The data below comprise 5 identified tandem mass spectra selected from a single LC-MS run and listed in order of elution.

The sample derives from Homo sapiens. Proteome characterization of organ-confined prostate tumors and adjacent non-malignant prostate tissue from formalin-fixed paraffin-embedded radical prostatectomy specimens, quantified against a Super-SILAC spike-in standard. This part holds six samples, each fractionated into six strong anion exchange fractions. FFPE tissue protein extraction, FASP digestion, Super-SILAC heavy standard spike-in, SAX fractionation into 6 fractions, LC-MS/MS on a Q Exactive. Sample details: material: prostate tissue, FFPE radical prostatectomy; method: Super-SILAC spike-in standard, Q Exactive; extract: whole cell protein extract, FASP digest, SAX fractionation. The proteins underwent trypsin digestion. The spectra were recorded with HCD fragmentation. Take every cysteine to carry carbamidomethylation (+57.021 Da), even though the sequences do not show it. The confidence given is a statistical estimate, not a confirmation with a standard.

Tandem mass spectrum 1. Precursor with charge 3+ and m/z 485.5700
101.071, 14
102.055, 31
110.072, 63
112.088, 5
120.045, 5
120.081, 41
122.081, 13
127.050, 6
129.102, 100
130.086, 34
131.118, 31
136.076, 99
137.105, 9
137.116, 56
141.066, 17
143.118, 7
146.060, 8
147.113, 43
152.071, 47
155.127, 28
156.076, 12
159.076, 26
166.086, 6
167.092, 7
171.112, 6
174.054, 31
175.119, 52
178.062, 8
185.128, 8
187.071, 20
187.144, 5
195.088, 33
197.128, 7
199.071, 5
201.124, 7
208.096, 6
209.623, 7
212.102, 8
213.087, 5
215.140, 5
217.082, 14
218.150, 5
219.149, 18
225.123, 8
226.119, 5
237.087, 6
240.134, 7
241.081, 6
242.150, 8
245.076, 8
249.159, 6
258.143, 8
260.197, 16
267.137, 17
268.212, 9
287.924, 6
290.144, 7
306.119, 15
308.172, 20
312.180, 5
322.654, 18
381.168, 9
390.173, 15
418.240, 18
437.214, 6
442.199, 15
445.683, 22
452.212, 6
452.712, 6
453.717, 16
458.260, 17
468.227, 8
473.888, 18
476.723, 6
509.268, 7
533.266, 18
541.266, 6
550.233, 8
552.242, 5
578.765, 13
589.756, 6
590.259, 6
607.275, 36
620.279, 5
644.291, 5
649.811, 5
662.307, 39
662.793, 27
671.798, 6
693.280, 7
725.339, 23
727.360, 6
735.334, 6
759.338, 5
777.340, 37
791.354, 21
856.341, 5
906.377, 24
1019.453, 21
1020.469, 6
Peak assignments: 175.119 -> y1+; 290.144 -> y2+; 418.240 -> y3+; 209.623 -> y3++; 533.266 -> y4+; 267.137 -> y4++; 662.307 -> y5+; 777.340 -> y6+; 906.377 -> y7+; 1019.453 -> y8+; 578.765 -> y9++; 607.275 -> y10++; 242.150 -> b2+; 644.291 -> y5-H2O+; 322.654 -> y5-H2O++; 759.338 -> y6-H2O+; 662.793 -> y11-NH3++; 225.123 -> b2-NH3+; 452.712 -> b8-H2O++; 308.172 -> int. GHL; 437.214 -> int. GHLE; 101.071 -> Q immonium; 102.055 -> E immonium; 110.072 -> H immonium; 112.088 -> R-NH3 immonium
Best match: LQGHLEN(deam)EDKDR
Conf.: 0.90
Other possibilities: none in contention
Modified residues: deamidation on N7 | Monoisotopic mass: 1453.6797 Da | Protein: Biotin--protein ligase (HLCS, P50747) | Protein's organism: Homo sapiens | Residues whose order the peaks leave open: L1-Q2

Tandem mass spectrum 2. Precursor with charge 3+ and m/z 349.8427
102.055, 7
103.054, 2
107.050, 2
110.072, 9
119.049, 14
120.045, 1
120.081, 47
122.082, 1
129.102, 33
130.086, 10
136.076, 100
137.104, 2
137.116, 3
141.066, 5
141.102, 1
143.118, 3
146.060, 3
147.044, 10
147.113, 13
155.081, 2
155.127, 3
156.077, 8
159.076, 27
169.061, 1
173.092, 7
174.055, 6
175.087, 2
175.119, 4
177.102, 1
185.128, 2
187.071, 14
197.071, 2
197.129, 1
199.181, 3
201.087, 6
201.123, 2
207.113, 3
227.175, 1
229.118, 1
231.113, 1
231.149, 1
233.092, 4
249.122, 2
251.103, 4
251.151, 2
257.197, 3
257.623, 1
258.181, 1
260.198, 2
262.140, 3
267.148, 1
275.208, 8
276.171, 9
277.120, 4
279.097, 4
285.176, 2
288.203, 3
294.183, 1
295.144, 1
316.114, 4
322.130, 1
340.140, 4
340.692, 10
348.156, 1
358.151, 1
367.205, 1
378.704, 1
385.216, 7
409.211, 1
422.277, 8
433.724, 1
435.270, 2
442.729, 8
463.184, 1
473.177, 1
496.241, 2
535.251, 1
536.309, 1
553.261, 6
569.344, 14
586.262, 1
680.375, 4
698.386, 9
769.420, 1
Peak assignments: 147.113 -> y1+; 275.208 -> y2+; 422.277 -> y3+; 569.344 -> y4+; 285.176 -> y4++; 698.386 -> y5+; 769.420 -> y6+; 385.216 -> y6++; 442.729 -> y7++; 279.097 -> b2+; 129.102 -> y1-H2O+; 130.086 -> y1-NH3+; 257.197 -> y2-H2O+; 258.181 -> y2-NH3+; 680.375 -> y5-H2O+; 340.692 -> y5-H2O++; 433.724 -> y7-H2O++; 251.103 -> a2+; 159.076 -> int. DA-CO; 173.092 -> int. AE-CO; 187.071 -> int. DA; 201.087 -> int. AE; 249.122 -> int. EF-CO; 267.148 -> int. FF-CO; 276.171 -> int. FK; 277.120 -> int. EF; 295.144 -> int. FF; 316.114 -> int. DAE; 348.156 -> int. AEF; 463.184 -> int. DAEF; 102.055 -> E immonium; 120.081 -> F immonium; 136.076 -> Y immonium
Best match: YDAEFFKK
Conf.: 0.99
Other possibilities: none in contention
Modified residues: none | Monoisotopic mass: 1046.5073 Da | Protein: NBAS subunit of NRZ tethering complex (NBAS, A2RRP1) | Protein's organism: Homo sapiens | Residues whose order the peaks leave open: none

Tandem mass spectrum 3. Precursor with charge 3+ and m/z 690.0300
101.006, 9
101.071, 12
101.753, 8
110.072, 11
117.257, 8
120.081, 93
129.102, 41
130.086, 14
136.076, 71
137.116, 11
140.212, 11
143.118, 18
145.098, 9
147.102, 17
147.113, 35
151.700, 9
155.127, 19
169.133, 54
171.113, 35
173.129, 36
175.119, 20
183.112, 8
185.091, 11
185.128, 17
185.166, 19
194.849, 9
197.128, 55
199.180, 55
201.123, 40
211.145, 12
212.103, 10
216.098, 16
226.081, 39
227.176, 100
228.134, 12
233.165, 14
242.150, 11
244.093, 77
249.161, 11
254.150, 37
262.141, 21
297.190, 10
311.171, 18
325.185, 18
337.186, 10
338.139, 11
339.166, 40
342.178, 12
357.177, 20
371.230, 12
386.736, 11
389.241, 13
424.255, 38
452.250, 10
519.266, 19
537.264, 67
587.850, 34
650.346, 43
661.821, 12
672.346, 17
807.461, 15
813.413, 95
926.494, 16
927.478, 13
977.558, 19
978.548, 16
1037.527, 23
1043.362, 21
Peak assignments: 147.113 -> y1+; 262.141 -> y2+; 537.264 -> y4+; 650.346 -> y5+; 813.413 -> y6+; 926.494 -> y7+; 244.093 -> b2+; 357.177 -> b3+; 129.102 -> y1-H2O+; 130.086 -> y1-NH3+; 226.081 -> b2-H2O+; 339.166 -> b3-H2O+; 452.250 -> b4-H2O+; 216.098 -> a2+; 242.150 -> int. AVA; 342.178 -> int. NNL; 101.071 -> Q immonium; 120.081 -> F immonium; 136.076 -> Y immonium
Best match: ENIIAVATTNNLYIFQDK picked at isotope +1
Conf.: 0.90
Other possibilities: none in contention
Modified residues: none | Monoisotopic mass: 2066.0684 Da | Protein: Serine/threonine-protein phosphatase 2A 55 kDa regulatory subunit B alpha isoform (PPP2R2A, P63151) | Protein's organism: Homo sapiens | Residues whose order the peaks leave open: E1-N2, I4-N11, F15-Q16

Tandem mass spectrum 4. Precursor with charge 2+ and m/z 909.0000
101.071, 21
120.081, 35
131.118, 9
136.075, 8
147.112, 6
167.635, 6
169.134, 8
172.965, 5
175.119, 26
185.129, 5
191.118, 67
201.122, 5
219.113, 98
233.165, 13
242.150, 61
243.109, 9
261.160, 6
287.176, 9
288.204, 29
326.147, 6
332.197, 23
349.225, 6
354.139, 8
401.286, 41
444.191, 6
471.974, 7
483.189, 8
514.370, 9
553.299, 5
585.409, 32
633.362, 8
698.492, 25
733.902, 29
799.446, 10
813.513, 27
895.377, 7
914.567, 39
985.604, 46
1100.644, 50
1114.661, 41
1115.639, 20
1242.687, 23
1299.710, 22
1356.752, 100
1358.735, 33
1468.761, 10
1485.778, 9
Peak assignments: 175.119 -> y1+; 288.204 -> y2+; 401.286 -> y3+; 514.370 -> y4+; 585.409 -> y5+; 698.492 -> y6+; 813.513 -> y7+; 914.567 -> y8+; 985.604 -> y9+; 1114.661 -> y10+; 1242.687 -> y11+; 1299.710 -> y12+; 1356.752 -> y13+; 799.446 -> y15++; 219.113 -> b2+; 332.197 -> b3+; 733.902 -> y14-H2O++; 191.118 -> a2+; 185.129 -> int. IA; 233.165 -> int. FL-CO; 242.150 -> int. LQ; 243.109 -> int. QGG; 261.160 -> int. FL; 101.071 -> Q immonium; 120.081 -> F immonium
Best match: AFLQGGQEATDIALLLR picked at isotope +1
Conf.: 0.85
Other possibilities: AFLQ(deam)GGQEATDIALLLR (0.05)
The extra dalton could be deamidation or an isotope peak.
Modified residues: none | Monoisotopic mass: 1814.9890 Da | Protein: Dynactin subunit 1 (DCTN1, Q14203) | Protein's organism: Homo sapiens | Residues whose order the peaks leave open: A1-F2

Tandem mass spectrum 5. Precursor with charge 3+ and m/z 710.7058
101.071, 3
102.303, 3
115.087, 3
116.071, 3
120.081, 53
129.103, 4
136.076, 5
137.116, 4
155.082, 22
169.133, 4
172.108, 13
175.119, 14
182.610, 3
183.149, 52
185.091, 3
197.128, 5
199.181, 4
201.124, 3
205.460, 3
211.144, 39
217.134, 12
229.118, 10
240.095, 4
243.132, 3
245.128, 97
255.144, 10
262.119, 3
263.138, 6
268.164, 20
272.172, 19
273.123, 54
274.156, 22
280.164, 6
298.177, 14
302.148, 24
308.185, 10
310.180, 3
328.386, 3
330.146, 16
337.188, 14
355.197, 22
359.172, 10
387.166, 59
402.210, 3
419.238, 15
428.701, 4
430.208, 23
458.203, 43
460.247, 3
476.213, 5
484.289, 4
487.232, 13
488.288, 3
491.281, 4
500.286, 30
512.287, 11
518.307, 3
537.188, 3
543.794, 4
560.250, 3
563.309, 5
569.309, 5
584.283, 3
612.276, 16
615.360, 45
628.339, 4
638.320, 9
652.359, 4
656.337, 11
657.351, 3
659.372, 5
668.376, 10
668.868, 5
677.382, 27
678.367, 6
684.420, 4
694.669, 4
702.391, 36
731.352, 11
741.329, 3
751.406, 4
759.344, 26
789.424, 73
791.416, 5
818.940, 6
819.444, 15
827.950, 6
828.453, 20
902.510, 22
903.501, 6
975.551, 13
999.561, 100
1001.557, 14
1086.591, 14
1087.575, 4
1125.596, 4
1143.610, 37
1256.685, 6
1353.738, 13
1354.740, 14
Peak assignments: 175.119 -> y1+; 272.172 -> y2+; 419.238 -> y3+; 518.307 -> y4+; 615.360 -> y5+; 308.185 -> y5++; 702.391 -> y6+; 789.424 -> y7+; 902.510 -> y8+; 999.561 -> y9+; 500.286 -> y9++; 1086.591 -> y10+; 543.794 -> y10++; 1143.610 -> y11+; 1256.685 -> y12+; 1353.738 -> y13+; 677.382 -> y13++; 827.950 -> y16++; 476.213 -> b5+; 255.144 -> y2-NH3+; 402.210 -> y3-NH3+; 491.281 -> y9-H2O++; 1125.596 -> y11-H2O+; 563.309 -> y11-H2O++; 668.376 -> y13-H2O++; 668.868 -> y13-NH3++; 818.940 -> y16-H2O++; 819.444 -> y16-NH3++; 273.123 -> b2-H2O+; 330.146 -> b3-H2O+; 387.166 -> b4-H2O+; 458.203 -> b5-H2O+; 612.276 -> b7-H2O+; 759.344 -> b8-H2O+; 116.071 -> a1+; 263.138 -> a2+; 155.082 -> int. PG; 169.133 -> int. PV-CO; 183.149 -> int. PL-CO; 185.091 -> int. SP; 197.128 -> int. PV; 201.124 -> int. LS; 211.144 -> int. PL; 217.134 -> int. FP-CO; 245.128 -> int. FP; 262.119 -> int. FGG; 268.164 -> int. PLG; 280.164 -> int. SPL-H2O; 298.177 -> int. SPL; 302.148 -> int. PGF; 355.197 -> int. PLGS; 512.287 -> int. PGFPL; 569.309 -> int. PGFPLG; 120.081 -> F immonium; 1354.740 -> y13+ M+1
Best match: (ac)-TFGGAPGFPLGSPLSSPVFPR
Conf.: 0.99
Other possibilities: none in contention
Modified residues: acetylation on the N-terminus | Monoisotopic mass: 2129.0946 Da | Protein: Desmin (DES, P17661) | Protein's organism: Homo sapiens | Residues whose order the peaks leave open: T1-A5, P6-F8